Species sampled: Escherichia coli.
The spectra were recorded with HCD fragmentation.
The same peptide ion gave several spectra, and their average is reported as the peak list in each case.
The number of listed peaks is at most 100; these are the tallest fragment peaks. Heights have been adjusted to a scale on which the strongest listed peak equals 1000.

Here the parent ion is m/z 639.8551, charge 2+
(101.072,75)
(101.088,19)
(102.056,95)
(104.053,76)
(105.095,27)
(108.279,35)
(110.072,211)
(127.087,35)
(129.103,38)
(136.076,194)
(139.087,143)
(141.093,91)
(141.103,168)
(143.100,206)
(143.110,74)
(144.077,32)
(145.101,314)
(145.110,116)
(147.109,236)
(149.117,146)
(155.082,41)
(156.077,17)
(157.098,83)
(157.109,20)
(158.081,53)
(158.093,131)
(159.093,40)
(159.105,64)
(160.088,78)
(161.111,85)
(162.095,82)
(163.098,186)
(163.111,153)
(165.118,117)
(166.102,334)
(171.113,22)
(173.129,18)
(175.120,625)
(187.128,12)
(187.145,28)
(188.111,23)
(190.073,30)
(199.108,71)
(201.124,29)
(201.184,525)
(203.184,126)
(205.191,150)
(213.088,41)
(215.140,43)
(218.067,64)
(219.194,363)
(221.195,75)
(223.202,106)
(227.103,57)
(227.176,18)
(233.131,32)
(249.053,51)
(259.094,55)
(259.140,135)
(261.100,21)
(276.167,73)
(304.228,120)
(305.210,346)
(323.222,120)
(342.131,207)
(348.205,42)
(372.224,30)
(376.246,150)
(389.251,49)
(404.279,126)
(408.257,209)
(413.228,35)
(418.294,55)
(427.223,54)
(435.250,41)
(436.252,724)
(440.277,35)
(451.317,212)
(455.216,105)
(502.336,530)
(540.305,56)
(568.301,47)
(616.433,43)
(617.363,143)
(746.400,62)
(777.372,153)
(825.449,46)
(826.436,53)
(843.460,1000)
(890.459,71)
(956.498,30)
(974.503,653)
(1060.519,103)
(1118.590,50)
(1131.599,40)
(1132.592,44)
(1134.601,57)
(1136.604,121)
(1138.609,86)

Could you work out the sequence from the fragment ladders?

For precursor m/z 639.8551 and charge 2+: neutral mass 1277.696 Da.

y ions in order from the C-terminus, measured from water plus a proton (19.018):
y1 175.120: +156.102 = R
y2 276.167: +101.047 = T
y3 389.251: +113.084 = L/I
y4 502.336: +113.085 = L/I
y5 617.363: +115.027 = D
y6 746.400: +129.037 = E
y7 843.460: +97.060 = P
Gap between the last y ion and the whole peptide (MH+): 435.24 = M with the terminal +304.21

b ions, from the N-terminus, starting at a proton (1.007):
b1 436.252: +435.245 = M with the terminal +304.21
b? 777.372: +341.120 = a gap (residues unknown)
b? 890.459: +113.087 = L/I
Going from the last b ion to the whole peptide (MH+ minus water): 370.23 = a gap (residues unknown)

Match = [iTRAQ8plex]-MPEDLLTR, mass (calc.) = 1277.696 Da. Note that the steps do not separate L from I.

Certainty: 0.99
Ions assigned: 175.120: y(1), 276.167: y(2), 389.251: y(3), 502.336: y(4), 617.363: y(5), 746.400: y(6), 843.460: y(7), 436.252: b(1), 777.372: b(4), 890.459: b(5), 157.109: y(1)-H2O, 158.093: y(1)-NH3, 259.140: y(2)-NH3, 372.224: y(3)-NH3, 825.449: y(7)-H2O, 826.436: y(7)-NH3, 413.228: y(7)-H2O++, 408.257: a(1), 342.131: PED internal, 455.216: PEDL internal, 568.301: PEDLL internal, 102.056: immonium E, 104.053: immonium M, 305.210: tag ion, 159.093: y(1)-NH3 13C